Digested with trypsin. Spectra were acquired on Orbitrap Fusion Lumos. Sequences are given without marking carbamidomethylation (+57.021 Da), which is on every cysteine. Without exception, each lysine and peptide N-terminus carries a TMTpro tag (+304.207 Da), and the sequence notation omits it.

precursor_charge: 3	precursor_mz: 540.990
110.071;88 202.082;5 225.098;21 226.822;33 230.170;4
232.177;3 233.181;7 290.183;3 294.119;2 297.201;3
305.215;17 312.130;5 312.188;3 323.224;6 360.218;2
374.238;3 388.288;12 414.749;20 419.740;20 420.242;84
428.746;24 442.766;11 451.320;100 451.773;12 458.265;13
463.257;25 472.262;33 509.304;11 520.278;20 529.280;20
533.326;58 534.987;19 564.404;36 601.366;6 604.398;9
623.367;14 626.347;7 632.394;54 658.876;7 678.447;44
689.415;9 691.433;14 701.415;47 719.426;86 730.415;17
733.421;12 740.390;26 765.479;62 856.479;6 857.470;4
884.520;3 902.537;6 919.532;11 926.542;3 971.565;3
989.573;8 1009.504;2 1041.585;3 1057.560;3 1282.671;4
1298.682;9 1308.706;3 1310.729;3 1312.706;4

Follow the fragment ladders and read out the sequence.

Taking the precursor at m/z 540.990 with its charge of 3+, we get a neutral mass of 1619.948 Da.

y series, C-terminal residue first, counted from water plus a proton (19.018):
y1 451.320: +432.302 = K(+304.21)
y2 564.404: +113.084 = L/I
y3 678.447: +114.043 = N
y4 765.479: +87.032 = S
y5 902.537: +137.058 = H
y6 989.573: +87.036 = S
Going from the last y ion to the whole peptide (MH+): 631.38 = a gap, left open

b ladder, starting at 1.007 for a proton, read from the N-terminus:
b1 420.242: +419.235 = tentatively D, after taking off the terminal +304.21
b2 533.326: +113.084 = L/I
b3 632.394: +99.068 = V
b4 719.426: +87.032 = S
b5 856.479: +137.053 = H
b7 1057.560: +201.081 = tentatively N + S, order unknown
Gap from the last b ion to MH+ - H2O: 545.38 = tentatively K(+304.21) + L/I, order unknown

Result: <gap 419.235>LVSHSNLK, incomplete where a mass is shown. L is written for L/I.

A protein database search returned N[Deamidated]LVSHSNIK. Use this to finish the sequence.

419.235: [TMTpro]-N[Deamidated], 419.234 by calculation
Peptide mass: 1619.949 Da (calculated).

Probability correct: 99%
Annotation: y1 (451.320); y2 (564.404); y3 (678.447); y4 (765.479); y5 (902.537); y5²⁺ (451.773); y6 (989.573); y8²⁺ (601.366); b1 (420.242); b2 (533.326); b3 (632.394); b4 (719.426); b5 (856.479); b5²⁺ (428.746); b6²⁺ (472.262); b7 (1057.560); b7²⁺ (529.280); y4-H2O²⁺ (374.238); y5-H2O (884.520); y5-H2O²⁺ (442.766); y6-H2O (971.565); b4-H2O (701.415); b5-H2O²⁺ (419.740); b6-H2O²⁺ (463.257); b7-H2O²⁺ (520.278); a3 (604.398); a4 (691.433); parent-H2O³⁺ (534.987); int SN (202.082); int SH (225.098); int SHS-H2O (294.119); int SHS (312.130); imm. H (110.071); cleaved tag (305.215)